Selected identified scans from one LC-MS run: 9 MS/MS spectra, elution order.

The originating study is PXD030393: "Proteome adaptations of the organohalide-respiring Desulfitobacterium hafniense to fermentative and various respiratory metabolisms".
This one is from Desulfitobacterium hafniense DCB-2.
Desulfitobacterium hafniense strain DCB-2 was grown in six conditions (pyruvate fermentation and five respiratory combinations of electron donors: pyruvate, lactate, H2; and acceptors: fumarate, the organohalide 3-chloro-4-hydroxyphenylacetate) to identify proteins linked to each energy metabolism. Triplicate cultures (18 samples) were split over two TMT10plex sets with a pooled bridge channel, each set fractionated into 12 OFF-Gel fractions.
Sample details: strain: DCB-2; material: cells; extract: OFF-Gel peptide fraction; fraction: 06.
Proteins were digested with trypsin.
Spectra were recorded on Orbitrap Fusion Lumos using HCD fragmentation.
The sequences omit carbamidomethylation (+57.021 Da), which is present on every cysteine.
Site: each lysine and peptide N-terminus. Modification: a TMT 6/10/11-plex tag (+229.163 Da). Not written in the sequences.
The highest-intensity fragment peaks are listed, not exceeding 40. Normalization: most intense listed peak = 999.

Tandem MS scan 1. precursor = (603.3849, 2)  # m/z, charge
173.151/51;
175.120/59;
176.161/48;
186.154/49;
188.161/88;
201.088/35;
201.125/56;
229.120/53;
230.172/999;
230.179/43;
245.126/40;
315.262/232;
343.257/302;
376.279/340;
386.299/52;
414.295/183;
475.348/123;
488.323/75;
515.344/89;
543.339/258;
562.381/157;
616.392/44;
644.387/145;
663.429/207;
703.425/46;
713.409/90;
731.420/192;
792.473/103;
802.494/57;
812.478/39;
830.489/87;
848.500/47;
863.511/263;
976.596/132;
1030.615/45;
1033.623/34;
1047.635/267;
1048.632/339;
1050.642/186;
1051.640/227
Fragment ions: {"201.09": "int(AE)", "230.17": "whole tag", "315.26": "a1", "343.26": "b1", "376.28": "y1", "386.30": "a2", "414.30": "b2", "475.35": "y2", "515.34": "a3", "543.34": "b3", "562.38": "y3", "616.39": "a4", "644.39": "b4", "663.43": "y4", "703.43": "a5", "713.41": "b5-H2O", "731.42": "b5", "792.47": "y5", "802.49": "a6", "812.48": "b6-H2O", "830.49": "b6", "863.51": "y6"}
Matches:
1. LAETSVK - firm
Precursor mass error: +9.9 ppm
Bonds covered: 6 of 6
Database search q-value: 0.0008
Taxon: Desulfitobacterium hafniense

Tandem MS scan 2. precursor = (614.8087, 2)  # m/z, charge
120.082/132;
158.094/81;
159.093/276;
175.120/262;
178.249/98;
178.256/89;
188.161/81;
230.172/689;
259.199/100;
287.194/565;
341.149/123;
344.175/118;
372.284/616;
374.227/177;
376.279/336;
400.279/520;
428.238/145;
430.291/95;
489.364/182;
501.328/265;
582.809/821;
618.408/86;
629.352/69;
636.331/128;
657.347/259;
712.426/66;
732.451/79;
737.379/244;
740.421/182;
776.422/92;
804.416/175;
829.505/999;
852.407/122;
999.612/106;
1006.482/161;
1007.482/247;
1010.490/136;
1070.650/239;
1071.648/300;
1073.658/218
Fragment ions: {"120.08": "immonium F", "158.09": "y1-NH3", "159.09": "immonium W", "175.12": "y1", "230.17": "whole tag", "344.18": "y2-NH3", "636.33": "y4", "737.38": "y5", "852.41": "y6"}
Matches:
1. M[Oxidation]DTQFWR - good
Precursor mass error: +9.7 ppm
Bonds covered: 4 of 6
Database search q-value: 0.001
Taxon: Desulfitobacterium hafniense

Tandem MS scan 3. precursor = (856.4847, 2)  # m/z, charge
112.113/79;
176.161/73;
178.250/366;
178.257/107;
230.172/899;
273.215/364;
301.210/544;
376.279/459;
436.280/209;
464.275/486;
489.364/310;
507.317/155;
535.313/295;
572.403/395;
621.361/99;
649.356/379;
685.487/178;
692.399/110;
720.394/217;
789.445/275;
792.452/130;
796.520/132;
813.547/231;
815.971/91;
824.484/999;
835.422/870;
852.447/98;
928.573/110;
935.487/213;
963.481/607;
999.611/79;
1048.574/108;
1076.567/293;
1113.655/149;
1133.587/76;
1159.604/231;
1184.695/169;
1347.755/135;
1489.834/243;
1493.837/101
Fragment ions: {"230.17": "whole tag", "273.22": "a1", "301.21": "b1", "376.28": "y1", "436.28": "a2", "464.28": "b2", "489.36": "y2", "507.32": "a3", "535.31": "b3", "572.40": "y3-CH4SO", "621.36": "a4", "649.36": "b4", "685.49": "y4-CH4SO", "692.40": "a5", "720.39": "b5", "813.55": "y5-CH4SO", "824.48": "precursor-CH4SO++", "835.42": "b6", "928.57": "y6-CH4SO", "935.49": "a7", "963.48": "b7", "999.61": "y7-CH4SO", "1048.57": "a8", "1076.57": "b8", "1113.66": "y8-CH4SO", "1159.60": "b9-CH4SO", "1184.70": "y9-CH4SO", "1347.76": "y10-CH4SO"}
Matches:
1. AYANADQLM[Oxidation]LK - firm
Precursor mass error: +9.8 ppm
Bonds covered: 10 of 10
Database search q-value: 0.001
Taxon: Desulfitobacterium hafniense

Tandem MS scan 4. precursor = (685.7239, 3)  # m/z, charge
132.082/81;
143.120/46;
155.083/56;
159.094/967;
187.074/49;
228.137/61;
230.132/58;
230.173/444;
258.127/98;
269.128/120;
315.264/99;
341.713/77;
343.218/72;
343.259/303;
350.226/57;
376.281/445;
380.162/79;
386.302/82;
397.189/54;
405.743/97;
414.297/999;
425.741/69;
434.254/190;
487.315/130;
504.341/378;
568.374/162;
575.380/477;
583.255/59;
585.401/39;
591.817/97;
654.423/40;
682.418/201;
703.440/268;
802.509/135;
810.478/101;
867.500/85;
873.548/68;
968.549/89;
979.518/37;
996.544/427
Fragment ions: {"155.08": "int(PG)", "159.09": "immonium W", "187.07": "int(GE)", "228.14": "int(VQ)", "230.13": "int(WA-CO)", "230.17": "whole tag", "258.13": "int(WA)", "269.13": "int(PGN)", "315.26": "a1", "343.26": "b1", "376.28": "y1", "386.30": "a2", "397.19": "int(PGNQ)", "414.30": "b2", "487.32": "y2-NH3", "504.34": "y2", "568.37": "b4", "575.38": "y3", "583.26": "int(PGNQGE)", "654.42": "a5", "682.42": "b5", "703.44": "y4", "802.51": "y5", "810.48": "b6", "867.50": "b7", "873.55": "y6", "968.55": "a8", "979.52": "b8-NH3", "996.54": "b8"}
Matches:
1. LAPGNQGEWAVQAQK - firm
Precursor mass error: +8.9 ppm
Bonds covered: 13 of 14
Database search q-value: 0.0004
Taxon: Desulfitobacterium hafniense

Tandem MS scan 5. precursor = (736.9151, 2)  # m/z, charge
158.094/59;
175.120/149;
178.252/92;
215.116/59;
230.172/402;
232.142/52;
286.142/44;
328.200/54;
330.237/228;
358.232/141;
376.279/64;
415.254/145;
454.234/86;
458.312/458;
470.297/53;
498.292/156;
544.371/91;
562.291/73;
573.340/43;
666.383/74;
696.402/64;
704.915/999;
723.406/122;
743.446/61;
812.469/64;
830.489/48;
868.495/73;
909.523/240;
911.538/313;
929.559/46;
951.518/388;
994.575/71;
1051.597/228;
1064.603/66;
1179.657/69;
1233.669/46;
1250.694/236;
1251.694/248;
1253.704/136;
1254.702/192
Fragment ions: {"158.09": "y1-NH3", "175.12": "y1", "215.12": "y2-NH3", "230.17": "whole tag", "232.14": "y2", "286.14": "int(GID)", "328.20": "y3-NH3", "330.24": "a1", "358.23": "b1", "415.25": "b2", "454.23": "int(PAGID)", "458.31": "y4", "498.29": "b3-CH4SO", "562.29": "b3", "573.34": "y5", "666.38": "b5-CH4SO", "704.92": "precursor-CH4SO++", "723.41": "b6-CH4SO", "743.45": "y7", "911.54": "y9", "951.52": "b8-CH4SO", "994.58": "y10-CH4SO", "1051.60": "y11-CH4SO", "1064.60": "b9-CH4SO"}
Matches:
1. QGM[Oxidation]PAGIDLLGR - firm
Precursor mass error: +9.3 ppm
Bonds covered: 8 of 11
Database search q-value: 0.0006
Taxon: Desulfitobacterium hafniense

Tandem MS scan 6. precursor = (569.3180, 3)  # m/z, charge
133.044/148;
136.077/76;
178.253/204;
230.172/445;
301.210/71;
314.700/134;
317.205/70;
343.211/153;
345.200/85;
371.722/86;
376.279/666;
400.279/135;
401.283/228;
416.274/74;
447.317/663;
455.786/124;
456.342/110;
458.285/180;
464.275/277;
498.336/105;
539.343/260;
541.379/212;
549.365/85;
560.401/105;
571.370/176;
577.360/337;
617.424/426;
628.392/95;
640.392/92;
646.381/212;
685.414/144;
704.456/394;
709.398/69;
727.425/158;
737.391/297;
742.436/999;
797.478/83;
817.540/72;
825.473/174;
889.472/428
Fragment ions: {"133.04": "immonium C(cam)", "136.08": "immonium Y", "230.17": "whole tag", "317.21": "b1", "376.28": "y1", "464.28": "b2", "539.34": "y2", "549.37": "a3", "577.36": "b3", "640.39": "y3", "709.40": "a4", "727.43": "y4", "737.39": "b4"}
Matches:
1. SFICLESTYK - firm
Precursor mass error: +9.3 ppm
Bonds covered: 8 of 9
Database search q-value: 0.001
Taxon: Desulfitobacterium hafniense

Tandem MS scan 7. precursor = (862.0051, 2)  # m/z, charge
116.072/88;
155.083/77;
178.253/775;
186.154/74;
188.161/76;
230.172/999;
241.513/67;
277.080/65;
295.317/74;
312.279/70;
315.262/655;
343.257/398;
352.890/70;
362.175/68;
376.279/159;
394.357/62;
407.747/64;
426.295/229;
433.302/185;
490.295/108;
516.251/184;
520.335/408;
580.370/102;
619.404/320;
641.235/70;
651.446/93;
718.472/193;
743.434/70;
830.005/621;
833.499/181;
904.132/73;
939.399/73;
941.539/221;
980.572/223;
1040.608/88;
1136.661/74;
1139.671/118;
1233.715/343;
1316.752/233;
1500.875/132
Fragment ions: {"155.08": "int(PG)", "230.17": "whole tag", "315.26": "a1", "343.26": "b1", "362.18": "int(VFD)", "376.28": "y1", "426.30": "b2-CH4SO", "433.30": "y2", "490.30": "b2", "516.25": "int(PGVFD)", "520.34": "y3", "580.37": "b4-CH4SO", "619.40": "y4", "718.47": "y5", "743.43": "b5", "830.01": "precursor-CH4SO++", "833.50": "y6", "941.54": "b7-CH4SO", "980.57": "y7", "1040.61": "b8-CH4SO", "1136.66": "y9", "1139.67": "b9-CH4SO", "1233.72": "y10", "1316.75": "y11-CH4SO"}
Matches:
1. IM[Oxidation]PGVFDVVSGK - firm
Precursor mass error: +9.6 ppm
Bonds covered: 10 of 11
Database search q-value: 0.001
Taxon: Desulfitobacterium hafniense

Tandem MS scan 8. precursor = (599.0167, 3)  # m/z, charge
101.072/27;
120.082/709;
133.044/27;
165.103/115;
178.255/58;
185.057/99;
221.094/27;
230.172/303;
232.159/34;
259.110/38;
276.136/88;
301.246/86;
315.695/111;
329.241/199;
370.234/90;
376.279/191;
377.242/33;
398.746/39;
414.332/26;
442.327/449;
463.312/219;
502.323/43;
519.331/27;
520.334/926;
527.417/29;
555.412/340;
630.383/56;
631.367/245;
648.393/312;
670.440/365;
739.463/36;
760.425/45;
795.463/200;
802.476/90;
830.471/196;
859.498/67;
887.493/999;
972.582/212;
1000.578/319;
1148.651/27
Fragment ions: {"101.07": "immonium Q", "120.08": "immonium F", "133.04": "immonium C(cam)", "230.17": "whole tag", "232.16": "y2++", "276.14": "int(FQ)", "301.25": "a1", "315.70": "y4-H2O++", "329.24": "b1", "376.28": "y1", "414.33": "a2", "442.33": "b2", "463.31": "y2", "502.32": "y3-H2O", "520.33": "y3", "527.42": "a3", "555.41": "b3", "630.38": "y4-H2O", "631.37": "y4-NH3", "648.39": "y4", "670.44": "b4", "795.46": "y5", "802.48": "a5", "830.47": "b5", "859.50": "a6", "887.49": "b6", "972.58": "a7", "1000.58": "b7"}
Matches:
1. VLIDCGLFQGSK - firm
Precursor mass error: +9.3 ppm
Bonds covered: 11 of 11
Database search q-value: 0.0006
Taxon: Desulfitobacterium hafniense

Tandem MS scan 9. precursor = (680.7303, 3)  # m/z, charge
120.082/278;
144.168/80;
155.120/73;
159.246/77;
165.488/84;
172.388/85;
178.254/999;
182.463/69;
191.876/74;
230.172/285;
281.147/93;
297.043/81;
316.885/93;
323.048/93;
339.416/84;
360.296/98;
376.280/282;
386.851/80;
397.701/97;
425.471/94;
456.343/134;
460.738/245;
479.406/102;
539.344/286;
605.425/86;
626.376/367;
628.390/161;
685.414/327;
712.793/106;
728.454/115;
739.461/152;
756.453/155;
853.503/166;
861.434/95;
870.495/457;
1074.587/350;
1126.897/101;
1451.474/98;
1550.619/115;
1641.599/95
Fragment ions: {"120.08": "immonium F", "230.17": "whole tag", "376.28": "y1", "456.34": "b2", "539.34": "y2", "626.38": "y3", "628.39": "b4", "685.41": "b5", "728.45": "a6", "739.46": "y4", "756.45": "b6", "853.50": "y5", "870.50": "b7", "1074.59": "b9"}
Matches:
1. LLGDGANFGINLSYK - firm
Precursor mass error: +11.4 ppm
Bonds covered: 11 of 14
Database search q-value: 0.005
Taxon: Desulfitobacterium hafniense